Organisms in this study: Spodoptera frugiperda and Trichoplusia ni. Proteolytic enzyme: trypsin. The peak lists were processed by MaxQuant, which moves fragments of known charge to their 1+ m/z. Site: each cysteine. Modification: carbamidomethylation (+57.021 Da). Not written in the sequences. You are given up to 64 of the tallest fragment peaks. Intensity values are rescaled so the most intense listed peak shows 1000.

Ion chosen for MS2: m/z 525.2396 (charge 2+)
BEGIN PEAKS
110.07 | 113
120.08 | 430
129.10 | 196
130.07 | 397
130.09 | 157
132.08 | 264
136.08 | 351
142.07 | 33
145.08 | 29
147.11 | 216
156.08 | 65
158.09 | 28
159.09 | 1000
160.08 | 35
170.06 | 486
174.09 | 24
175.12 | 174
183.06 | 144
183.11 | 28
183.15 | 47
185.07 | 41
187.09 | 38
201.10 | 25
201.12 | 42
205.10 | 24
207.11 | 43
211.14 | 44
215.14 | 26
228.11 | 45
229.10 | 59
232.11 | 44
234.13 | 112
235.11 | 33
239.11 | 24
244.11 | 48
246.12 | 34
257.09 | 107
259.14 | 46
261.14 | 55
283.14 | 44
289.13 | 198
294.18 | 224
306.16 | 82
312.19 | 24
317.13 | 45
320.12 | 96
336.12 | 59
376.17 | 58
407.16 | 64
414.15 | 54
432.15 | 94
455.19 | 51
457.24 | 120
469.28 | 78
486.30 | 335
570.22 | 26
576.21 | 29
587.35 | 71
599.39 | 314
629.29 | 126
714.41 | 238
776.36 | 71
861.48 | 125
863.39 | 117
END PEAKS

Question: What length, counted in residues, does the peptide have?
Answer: The peptide has 8 residues.

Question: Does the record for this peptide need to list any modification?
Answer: Nope.

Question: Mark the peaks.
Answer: y1 = 147.11; y2 = 294.18; y3 = 457.24; y5 = 629.29; y6 = 776.36; y7 = 863.39; y1-H2O = 129.10; y1-NH3 = 130.09; a2 = 246.12; FGD internal = 320.12; GDY internal = 336.12; SFGD internal = 407.16; immonium F = 120.08; immonium Y = 136.08; immonium W = 159.09

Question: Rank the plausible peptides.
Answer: WSFGDYFK [confident]

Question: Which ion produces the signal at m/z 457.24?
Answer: mz=457.24; ion=y3; description=the last 3 residues (YFK), charge 1+

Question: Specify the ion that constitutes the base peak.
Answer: The annotation at m/z 159.09 is immonium W, which stands for the immonium ion of tryptophan.